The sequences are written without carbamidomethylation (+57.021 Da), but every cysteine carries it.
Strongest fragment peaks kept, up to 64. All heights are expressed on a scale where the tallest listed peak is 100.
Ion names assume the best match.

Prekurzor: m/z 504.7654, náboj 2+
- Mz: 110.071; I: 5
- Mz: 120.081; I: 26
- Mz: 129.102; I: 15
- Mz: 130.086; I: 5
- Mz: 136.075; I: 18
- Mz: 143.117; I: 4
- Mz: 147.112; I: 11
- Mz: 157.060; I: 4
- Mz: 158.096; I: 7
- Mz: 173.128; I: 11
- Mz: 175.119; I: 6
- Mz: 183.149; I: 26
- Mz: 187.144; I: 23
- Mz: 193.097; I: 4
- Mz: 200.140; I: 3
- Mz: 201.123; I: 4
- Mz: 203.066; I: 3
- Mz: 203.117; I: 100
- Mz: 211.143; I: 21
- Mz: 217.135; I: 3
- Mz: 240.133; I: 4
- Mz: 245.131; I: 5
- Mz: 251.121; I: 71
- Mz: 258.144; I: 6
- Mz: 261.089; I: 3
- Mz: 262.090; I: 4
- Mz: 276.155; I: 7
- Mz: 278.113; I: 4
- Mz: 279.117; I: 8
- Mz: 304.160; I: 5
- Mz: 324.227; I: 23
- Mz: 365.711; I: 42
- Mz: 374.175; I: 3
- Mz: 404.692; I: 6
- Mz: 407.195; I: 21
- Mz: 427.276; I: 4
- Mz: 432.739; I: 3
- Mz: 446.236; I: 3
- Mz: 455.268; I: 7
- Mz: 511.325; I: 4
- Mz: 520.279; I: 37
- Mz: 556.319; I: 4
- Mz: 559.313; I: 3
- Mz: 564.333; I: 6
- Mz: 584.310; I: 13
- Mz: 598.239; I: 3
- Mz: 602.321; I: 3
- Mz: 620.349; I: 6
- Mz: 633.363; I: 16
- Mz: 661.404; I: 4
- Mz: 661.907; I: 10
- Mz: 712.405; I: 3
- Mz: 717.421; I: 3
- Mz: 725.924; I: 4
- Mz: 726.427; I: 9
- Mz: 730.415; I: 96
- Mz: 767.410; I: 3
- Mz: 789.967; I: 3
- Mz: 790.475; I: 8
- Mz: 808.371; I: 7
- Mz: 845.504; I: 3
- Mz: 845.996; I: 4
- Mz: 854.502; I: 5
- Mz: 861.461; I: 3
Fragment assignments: 730.415 [y6] | 251.121 [a2] | 365.711 [y6²⁺] | 520.279 [y4] | 120.081 [Imm-F] | 183.149 [int(PI-CO)] | 324.227 [int(PIL)] | 211.143 [int(PI)] | 407.195 [y3] | 633.363 [y5] | 129.102 [y1-H2O] | 584.310 [int(PILME)] | 147.112 [y1] | 279.117 [b2] | 455.268 [int(MPIL)] | 276.155 [y2] | 258.144 [y2-H2O] | 245.131 [int(LM)] | 130.086 [y1-NH3] | 374.175 [int(LME)] | 861.461 [y7] | 217.135 [int(LM-CO)] | 261.089 [int(ME)] | 712.405 [y6-H2O]
Possible sequences:
* FMPILMEK [firm]
Calculated mass: 1007.5184 Da | Precursor mass error: -2.1 ppm | Protein match: AP-1 complex subunit mu-1 (AP1M1, Q9BXS5) | Location: 33-40 | Neutral mass: 1007.516 Da | Order not fixed by the main ion series: none

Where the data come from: Sample species: Homo sapiens. Fragmentation technique: HCD.